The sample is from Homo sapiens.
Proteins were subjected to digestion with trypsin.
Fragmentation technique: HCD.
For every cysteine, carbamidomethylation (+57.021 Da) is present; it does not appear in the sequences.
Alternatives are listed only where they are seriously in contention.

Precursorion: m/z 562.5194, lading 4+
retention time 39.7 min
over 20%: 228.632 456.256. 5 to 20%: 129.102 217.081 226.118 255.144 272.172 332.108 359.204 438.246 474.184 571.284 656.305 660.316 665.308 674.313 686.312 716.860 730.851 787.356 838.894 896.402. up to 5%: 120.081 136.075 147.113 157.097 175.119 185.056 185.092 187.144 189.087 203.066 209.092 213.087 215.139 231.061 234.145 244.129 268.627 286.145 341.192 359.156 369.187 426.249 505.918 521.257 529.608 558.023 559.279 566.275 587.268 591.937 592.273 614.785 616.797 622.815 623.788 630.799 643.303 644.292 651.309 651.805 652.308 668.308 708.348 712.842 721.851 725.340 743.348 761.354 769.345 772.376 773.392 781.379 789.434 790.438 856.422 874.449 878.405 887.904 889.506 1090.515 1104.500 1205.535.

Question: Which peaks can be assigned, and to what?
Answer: 175.119 y1, 272.172 y2, 359.204 y3, 456.256 y4, 228.632 y4++, 571.284 y5, 286.145 y5++, 686.312 y6, 787.356 y7, 244.129 b2, 359.156 b3, 474.184 b4, 587.268 b5, 644.292 b6, 623.788 b11++, 674.313 b12++, 730.851 b13++, 781.379 b14++, 521.257 b14+++, 838.894 b15++, 896.402 b16++, 255.144 y2-NH3, 341.192 y3-H2O, 438.246 y4-H2O, 769.345 y7-H2O, 226.118 b2-H2O, 614.785 b11-H2O++, 665.308 b12-H2O++, 721.851 b13-H2O++, 772.376 b14-H2O++, 157.097 int. PS-CO, 185.092 int. PS, 187.144 int. TL-CO, 189.087 int. ST, 203.066 int. DD-CO, 213.087 int. PD, 215.139 int. TL, 217.081 int. TD, 231.061 int. DD, 332.108 int. TDD, 369.187 int. PDR, 120.081 imm F

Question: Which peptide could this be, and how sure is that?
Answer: {"DKDDLGPDRFSTLTDDPSPR": "very strong"}

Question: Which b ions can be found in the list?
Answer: b2, b3, b4, b5, b6, b11, b12, b13, b14, b15 and b16.

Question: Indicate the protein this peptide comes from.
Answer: GTPase-activating protein and VPS9 domain-containing protein 1 (GAPVD1, Q14C86), residues 1002 to 1021.

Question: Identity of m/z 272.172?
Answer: The peak at m/z 272.172 is y2: the last 2 residues (PR), charge 1+.

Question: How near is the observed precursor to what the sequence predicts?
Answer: Error +1.5 ppm vs. calculated m/z 562.5186.